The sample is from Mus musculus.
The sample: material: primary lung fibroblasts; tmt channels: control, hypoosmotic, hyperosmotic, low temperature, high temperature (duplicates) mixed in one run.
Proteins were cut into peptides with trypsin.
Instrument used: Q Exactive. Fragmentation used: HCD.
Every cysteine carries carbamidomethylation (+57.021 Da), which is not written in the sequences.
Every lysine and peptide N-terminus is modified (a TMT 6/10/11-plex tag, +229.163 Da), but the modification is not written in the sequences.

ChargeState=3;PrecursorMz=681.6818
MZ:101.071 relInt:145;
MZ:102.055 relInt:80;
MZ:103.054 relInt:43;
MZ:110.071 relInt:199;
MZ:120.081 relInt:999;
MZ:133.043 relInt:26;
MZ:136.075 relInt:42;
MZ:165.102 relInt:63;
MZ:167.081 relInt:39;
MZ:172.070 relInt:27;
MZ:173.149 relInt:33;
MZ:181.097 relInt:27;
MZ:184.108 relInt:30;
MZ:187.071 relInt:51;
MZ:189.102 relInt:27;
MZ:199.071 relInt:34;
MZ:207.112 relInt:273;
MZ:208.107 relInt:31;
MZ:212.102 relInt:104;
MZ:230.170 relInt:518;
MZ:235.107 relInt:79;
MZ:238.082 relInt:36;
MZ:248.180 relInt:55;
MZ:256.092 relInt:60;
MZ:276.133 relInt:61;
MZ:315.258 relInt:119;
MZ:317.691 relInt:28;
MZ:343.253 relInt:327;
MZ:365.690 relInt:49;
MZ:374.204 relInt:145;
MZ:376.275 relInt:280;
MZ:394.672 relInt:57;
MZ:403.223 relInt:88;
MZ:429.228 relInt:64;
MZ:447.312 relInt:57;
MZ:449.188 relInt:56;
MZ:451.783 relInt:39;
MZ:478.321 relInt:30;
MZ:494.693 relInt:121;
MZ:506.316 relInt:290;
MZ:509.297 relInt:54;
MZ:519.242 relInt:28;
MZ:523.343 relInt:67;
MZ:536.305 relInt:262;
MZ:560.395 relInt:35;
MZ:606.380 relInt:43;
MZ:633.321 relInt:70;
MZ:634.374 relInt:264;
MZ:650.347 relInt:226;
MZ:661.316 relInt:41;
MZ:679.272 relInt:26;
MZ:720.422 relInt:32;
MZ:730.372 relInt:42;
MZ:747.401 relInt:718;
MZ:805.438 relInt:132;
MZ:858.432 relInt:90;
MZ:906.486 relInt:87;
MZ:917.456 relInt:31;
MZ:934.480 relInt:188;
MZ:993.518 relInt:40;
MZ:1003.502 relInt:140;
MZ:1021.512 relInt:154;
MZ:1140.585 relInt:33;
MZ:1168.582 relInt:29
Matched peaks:
ion	m/z
imm(F)	120.081
y4	747.401
cleaved tag	230.170
b1	343.253
b2	506.316
y1	376.275
int(SF-CO)	207.112
b3	634.374
y2	536.305
y3	650.347
b6	934.480
b7	1021.512
imm(Q)	101.071
y4^2+	374.204
b7-H2O	1003.502
b5	805.438
a1	315.258
int(PN)	212.102
y5-NH3	858.432
a6	906.486
imm(E)	102.055
int(SF)	235.107
y3-NH3	633.321
int(FQ)	276.133
int(GE)	187.071
y4-NH3^2+	365.690
a3	606.380
imm(Y)	136.075
y4-NH3	730.372
a7	993.518
a8	1140.585
b6-NH3	917.456
a2	478.321
int(PN-CO)	184.108
b8	1168.582
int(NG)	172.070
imm(C(cam))	133.043
Putative peptide: IYQNGESFQPNCK
Conf.: 99%
PTMs: only the fixed ones; Elemental formula: C84[13C]8H141N21[15N]2O27S; Matched intensity: 81%; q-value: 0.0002; Neutral mass: 2042.024 Da